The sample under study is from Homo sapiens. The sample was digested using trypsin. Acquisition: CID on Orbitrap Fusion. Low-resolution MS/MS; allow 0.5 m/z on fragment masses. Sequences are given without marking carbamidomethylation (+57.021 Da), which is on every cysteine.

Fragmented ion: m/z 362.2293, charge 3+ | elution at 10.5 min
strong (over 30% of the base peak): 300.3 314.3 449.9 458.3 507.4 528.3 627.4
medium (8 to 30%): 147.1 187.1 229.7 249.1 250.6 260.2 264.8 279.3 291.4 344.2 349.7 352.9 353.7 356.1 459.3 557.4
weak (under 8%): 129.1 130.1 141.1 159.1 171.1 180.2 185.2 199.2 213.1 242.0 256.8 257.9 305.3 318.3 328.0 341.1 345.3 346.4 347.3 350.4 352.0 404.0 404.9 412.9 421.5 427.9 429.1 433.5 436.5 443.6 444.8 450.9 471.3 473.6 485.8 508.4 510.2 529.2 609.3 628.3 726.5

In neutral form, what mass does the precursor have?
Computed: 1083.666 Da. Method: (m/z − 1.00728) × 3.

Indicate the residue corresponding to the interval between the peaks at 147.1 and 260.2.
The residue mass of leucine or isoleucine (L/I) is 113.1, which matches the gap of 113.1.

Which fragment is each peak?
129.1 (y1-H2O) | 147.1 (y1) | 159.1 (a2) | 187.1 (b2) | 229.7 (y4++) | 260.2 (y2) | 264.8 (b6++) | 279.3 (y5++) | 300.3 (y9+++) | 314.3 (b7++) | 344.2 (a4) | 429.1 (b5) | 449.9 (y9++) | 458.3 (y4) | 459.3 (y4 13C) | 507.4 (y10++) | 528.3 (b6) | 529.2 (b6 13C) | 557.4 (y5) | 609.3 (b7-H2O) | 627.4 (b7) | 628.3 (b7 13C) | 726.5 (b8)

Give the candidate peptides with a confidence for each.
ADGKGVVVVIK
How sure: near certain

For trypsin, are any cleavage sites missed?
Yes, 1: after K4.

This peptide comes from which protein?
Large ribosomal subunit protein eL28 (RPL28, P46779), residues 55 to 65.

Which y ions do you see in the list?
y1, y2, y4, y5, y9 and y10.